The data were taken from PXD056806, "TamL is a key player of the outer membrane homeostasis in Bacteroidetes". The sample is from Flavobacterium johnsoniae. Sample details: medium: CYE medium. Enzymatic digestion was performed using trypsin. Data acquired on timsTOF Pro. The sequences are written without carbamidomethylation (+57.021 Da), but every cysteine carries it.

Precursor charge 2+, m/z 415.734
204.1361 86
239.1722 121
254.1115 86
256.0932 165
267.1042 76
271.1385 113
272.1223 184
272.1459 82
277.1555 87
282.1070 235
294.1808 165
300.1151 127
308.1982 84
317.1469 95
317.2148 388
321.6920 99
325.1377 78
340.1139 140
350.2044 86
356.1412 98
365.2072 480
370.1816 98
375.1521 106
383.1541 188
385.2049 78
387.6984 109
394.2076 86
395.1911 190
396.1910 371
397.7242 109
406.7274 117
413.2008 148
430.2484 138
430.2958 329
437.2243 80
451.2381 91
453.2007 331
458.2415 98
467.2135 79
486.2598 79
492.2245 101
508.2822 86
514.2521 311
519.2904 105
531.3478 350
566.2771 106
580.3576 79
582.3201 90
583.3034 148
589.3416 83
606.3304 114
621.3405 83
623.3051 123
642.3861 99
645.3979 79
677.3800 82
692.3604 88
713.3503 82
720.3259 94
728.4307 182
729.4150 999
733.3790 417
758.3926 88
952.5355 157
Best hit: TN[-17.0265]TTLLGK
Confidence: low
Assigned peaks: 204.1361 (y2); 317.2148 (y3); 430.2958 (y4); 531.3478 (y5); 729.4150 (y7); 365.2072 (y7²⁺); 300.1151 (b3); 514.2521 (b5); 282.1070 (b3-H2O); 383.1541 (b4-H2O); 272.1223 (a3); 406.7274 (p-H2O²⁺); 413.2008 (int(N[-17.0265]TTL))